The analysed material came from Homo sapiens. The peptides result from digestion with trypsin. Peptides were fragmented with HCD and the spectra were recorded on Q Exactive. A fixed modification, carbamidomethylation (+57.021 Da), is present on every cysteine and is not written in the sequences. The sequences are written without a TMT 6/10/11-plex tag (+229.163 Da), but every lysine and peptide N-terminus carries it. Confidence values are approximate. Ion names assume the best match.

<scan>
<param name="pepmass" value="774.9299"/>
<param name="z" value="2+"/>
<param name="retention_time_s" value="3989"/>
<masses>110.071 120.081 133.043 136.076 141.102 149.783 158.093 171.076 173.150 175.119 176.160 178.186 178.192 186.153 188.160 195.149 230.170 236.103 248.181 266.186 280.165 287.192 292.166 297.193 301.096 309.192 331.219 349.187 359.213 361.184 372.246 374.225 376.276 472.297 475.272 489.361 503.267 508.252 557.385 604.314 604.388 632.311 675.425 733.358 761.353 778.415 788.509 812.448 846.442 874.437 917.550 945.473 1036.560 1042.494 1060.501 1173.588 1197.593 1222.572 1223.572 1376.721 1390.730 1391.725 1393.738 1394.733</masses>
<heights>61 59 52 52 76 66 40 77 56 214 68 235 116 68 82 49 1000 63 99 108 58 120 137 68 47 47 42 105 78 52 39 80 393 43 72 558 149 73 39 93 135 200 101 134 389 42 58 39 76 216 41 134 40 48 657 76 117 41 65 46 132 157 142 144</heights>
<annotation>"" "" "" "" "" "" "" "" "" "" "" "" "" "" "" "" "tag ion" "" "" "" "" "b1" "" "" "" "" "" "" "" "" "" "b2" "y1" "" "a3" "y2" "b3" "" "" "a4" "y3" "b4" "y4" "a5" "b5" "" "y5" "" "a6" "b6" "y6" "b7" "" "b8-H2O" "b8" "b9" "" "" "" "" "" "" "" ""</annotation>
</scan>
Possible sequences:
1) GSEEELADIK | near certain, 99%
Bond coverage: 9 of 9 | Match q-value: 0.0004 | Taxon: Homo sapiens | Observed mass: 1547.845 Da | Order taken from the database: none